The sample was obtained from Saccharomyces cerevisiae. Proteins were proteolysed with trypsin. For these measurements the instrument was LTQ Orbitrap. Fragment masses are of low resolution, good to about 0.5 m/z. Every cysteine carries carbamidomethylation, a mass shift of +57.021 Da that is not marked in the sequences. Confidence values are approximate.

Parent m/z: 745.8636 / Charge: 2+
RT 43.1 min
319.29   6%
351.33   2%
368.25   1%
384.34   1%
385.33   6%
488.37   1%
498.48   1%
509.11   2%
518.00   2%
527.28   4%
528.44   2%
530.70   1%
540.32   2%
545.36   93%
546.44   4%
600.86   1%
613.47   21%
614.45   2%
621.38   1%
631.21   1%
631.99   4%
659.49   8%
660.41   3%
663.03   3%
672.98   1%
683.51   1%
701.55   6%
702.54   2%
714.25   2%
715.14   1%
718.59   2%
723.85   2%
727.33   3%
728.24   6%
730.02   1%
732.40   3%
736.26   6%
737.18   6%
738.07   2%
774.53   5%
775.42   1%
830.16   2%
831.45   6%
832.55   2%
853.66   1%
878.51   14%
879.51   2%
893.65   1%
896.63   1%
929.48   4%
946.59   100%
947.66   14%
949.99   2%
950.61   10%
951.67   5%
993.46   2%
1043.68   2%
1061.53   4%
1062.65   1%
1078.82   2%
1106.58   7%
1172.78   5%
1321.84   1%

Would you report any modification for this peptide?
None.

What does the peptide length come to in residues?
Its length is 13 residues.

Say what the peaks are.
ion	m/z
y3	319.29
b3	385.33
y5-H2O	527.28
y5	545.36
y5 isotope	546.44
b5	613.47
b5 isotope	614.45
precursor-H2O++	737.18
b7	831.45
b7 isotope	832.55
y8	878.51
y8 isotope	879.51
b8-NH3	929.48
b8	946.59
b8 isotope	947.66
y9	993.46
b9	1043.68
y10	1106.58
b10	1172.78

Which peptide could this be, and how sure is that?
RIDIDAFDPESGR - 99%

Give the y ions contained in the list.
y3, y5, y8, y9 and y10.

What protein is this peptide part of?
Actin-related protein 2/3 complex subunit 5 (ARC15, P40518), residues 7 to 19.

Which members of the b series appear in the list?
b3, b5, b7, b8, b9 and b10.

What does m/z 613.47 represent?
The peak at m/z 613.47 is b5: the first 5 residues (RIDID), charge 1+.